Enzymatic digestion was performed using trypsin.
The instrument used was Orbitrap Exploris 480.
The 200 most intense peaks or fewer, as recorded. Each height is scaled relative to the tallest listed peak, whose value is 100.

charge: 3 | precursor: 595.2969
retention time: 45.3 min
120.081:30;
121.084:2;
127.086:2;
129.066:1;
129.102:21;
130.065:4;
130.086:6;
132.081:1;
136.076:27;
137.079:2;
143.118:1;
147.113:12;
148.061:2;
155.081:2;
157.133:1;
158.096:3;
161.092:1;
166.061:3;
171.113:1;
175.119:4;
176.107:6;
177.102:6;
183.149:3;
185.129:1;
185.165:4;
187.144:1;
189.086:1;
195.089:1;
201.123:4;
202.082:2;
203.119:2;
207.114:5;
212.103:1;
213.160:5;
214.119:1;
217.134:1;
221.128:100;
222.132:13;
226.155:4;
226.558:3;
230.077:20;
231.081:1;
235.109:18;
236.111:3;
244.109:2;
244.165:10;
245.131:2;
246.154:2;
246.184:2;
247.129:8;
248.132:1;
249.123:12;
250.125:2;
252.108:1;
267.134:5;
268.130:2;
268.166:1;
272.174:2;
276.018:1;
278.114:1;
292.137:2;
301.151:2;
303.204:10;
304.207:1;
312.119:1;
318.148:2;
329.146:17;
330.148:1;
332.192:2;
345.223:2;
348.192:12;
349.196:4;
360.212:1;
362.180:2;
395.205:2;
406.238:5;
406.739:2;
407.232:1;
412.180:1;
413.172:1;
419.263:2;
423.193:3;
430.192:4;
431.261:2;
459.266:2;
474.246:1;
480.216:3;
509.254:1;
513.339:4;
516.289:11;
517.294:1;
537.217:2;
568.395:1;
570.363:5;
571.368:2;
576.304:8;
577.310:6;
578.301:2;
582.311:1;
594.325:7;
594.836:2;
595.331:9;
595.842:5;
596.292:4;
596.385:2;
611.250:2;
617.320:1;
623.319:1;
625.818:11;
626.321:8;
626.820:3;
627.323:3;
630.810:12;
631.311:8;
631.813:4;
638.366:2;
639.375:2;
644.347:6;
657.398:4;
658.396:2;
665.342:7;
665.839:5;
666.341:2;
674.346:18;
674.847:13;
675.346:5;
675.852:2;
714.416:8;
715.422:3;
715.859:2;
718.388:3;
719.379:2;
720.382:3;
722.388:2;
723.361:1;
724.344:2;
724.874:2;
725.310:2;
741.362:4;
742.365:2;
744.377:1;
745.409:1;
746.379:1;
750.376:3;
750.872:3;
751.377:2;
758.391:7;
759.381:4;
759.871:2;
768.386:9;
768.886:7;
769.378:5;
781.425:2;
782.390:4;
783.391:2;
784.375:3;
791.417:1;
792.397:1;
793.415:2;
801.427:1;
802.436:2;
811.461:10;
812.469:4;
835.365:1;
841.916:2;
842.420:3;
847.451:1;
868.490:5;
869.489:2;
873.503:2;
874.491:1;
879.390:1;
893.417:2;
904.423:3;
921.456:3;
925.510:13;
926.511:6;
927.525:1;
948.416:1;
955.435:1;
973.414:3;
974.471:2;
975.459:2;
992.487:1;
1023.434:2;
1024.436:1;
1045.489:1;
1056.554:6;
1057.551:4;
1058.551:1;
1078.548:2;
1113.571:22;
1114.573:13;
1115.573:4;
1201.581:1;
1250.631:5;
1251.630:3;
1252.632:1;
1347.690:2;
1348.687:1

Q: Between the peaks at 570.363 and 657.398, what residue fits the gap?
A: A difference of 87.035 is observed; it matches serine (S), residue mass 87.032.

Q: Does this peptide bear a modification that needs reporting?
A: No reportable modification.

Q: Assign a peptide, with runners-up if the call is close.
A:
1. TFSTPHGMGGPGSGPIGVK [0.99]

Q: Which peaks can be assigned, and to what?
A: {"120.081": "imm. F", "121.084": "imm. F iso1", "127.086": "internal-GP-CO", "129.102": "y1-H2O", "130.086": "y1-NH3", "143.118": "internal-IG-CO", "147.113": "y1", "155.081": "internal-GP", "161.092": "internal-ST-CO", "171.113": "internal-IG", "189.086": "internal-ST", "195.089": "internal-HG", "202.082": "internal-GSG", "207.114": "internal-FS-CO", "212.103": "internal-GGP", "221.128": "a2", "222.132": "a2 iso1", "235.109": "internal-FS", "236.111": "internal-FS iso1", "246.184": "y2", "249.123": "b2", "250.125": "b2 iso1", "268.166": "internal-GPI", "303.204": "y3", "304.207": "y3 iso1", "318.148": "b3-H2O", "406.238": "y9++", "406.739": "y9++ iso1", "430.192": "b8++", "513.339": "y5", "570.363": "y6", "571.368": "y6 iso1", "625.818": "y14++", "626.321": "y14++ iso1", "626.820": "y14++ iso2", "627.323": "y14++ iso3", "657.398": "y7", "658.396": "y7 iso1", "665.342": "y15-H2O++", "665.839": "y15-H2O++ iso1", "666.341": "y15-H2O++ iso2", "674.346": "y15++", "674.847": "y15++ iso1", "675.346": "y15++ iso2", "675.852": "y15++ iso3", "714.416": "y8", "715.422": "y8 iso1", "715.859": "y16-H2O++", "724.874": "y16++", "759.381": "y17-H2O++", "759.871": "y17-NH3++", "768.386": "y17++", "768.886": "y17++ iso1", "811.461": "y9", "812.469": "y9 iso1", "841.916": "y18++", "842.420": "y18++ iso1", "868.490": "y10", "869.489": "y10 iso1", "925.510": "y11", "926.511": "y11 iso1", "973.414": "b10", "1056.554": "y12", "1057.551": "y12 iso1", "1058.551": "y12 iso2", "1113.571": "y13", "1114.573": "y13 iso1", "1115.573": "y13 iso2", "1250.631": "y14", "1251.630": "y14 iso1", "1252.632": "y14 iso2", "1347.690": "y15", "1348.687": "y15 iso1"}
Probable co-eluting peptide: KPKPFFGAQGFM[+15.9949]VNAK, charge 3, m/z 594.98; its peaks: b2 226.155, y3 332.192, y4 431.261, y5 578.301, y7 782.390, b8 873.503